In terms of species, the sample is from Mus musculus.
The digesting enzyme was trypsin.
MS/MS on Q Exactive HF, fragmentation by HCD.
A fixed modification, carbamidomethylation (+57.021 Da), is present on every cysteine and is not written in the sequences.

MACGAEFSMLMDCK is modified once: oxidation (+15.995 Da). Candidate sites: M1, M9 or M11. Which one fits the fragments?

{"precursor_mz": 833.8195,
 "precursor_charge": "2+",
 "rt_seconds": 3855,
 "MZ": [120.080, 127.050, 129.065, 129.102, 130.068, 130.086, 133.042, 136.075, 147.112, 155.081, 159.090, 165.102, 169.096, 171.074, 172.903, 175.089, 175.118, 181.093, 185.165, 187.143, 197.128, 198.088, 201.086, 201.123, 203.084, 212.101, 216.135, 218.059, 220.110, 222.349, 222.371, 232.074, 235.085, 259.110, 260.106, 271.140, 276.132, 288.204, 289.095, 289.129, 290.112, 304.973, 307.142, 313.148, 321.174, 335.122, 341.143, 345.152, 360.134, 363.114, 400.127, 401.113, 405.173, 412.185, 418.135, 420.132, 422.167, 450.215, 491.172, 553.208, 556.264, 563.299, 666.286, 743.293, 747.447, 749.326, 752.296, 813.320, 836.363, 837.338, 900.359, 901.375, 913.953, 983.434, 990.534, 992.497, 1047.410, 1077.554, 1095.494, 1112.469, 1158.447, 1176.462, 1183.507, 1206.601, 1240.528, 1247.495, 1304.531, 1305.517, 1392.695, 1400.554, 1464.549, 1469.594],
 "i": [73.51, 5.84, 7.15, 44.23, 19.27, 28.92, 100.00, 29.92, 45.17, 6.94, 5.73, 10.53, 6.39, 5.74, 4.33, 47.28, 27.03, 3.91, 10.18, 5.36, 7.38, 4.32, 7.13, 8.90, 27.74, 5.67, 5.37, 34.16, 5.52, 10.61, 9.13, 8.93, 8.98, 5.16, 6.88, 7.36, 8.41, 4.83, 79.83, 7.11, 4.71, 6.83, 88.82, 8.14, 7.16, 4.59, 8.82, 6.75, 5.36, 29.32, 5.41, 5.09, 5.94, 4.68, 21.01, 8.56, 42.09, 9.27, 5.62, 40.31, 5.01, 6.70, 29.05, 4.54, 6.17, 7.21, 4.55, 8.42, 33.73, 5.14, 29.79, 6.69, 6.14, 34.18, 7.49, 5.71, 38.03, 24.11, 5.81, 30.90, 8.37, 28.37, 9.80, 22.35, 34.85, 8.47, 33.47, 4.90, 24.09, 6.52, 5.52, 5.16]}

Assigned site M9: MACGAEFSM[Oxidation]LMDCK. Judged by y4 at 553.208 and y5 at 666.286, the fit is to M9 and not to M11. With the modification on M9 there is a fit to y7 at 900.359, y8 at 1047.410 and y11 at 1304.531; with it on M1 there is not.

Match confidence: 99%
Marked peaks: y1 147.112, y2 307.142, y3 422.167, y4 553.208, y5 666.286, y6 813.320, y7 900.359, y8 1047.410, y9 1176.462, y10 1247.495, y11 1304.531, y12 1464.549, b2 203.084, b3 363.114, b4 420.132, b5 491.172, y1-H2O 129.102, y1-NH3 130.086, y2-H2O 289.129, y2-NH3 290.112, y6-CH4SO 749.326, y7-CH4SO 836.363, y9-CH4SO 1112.469, y9-H2O 1158.447, y10-CH4SO 1183.507, y11-CH4SO 1240.528, y12-CH4SO 1400.554, a2 175.089, a3 335.122, int GA 129.065, int AE 201.086, int CG 218.059, int AC 232.074, int ACG 289.095, int GAEF 405.173, int CGAE 418.135, imm. F 120.080, imm. C(cam) 133.042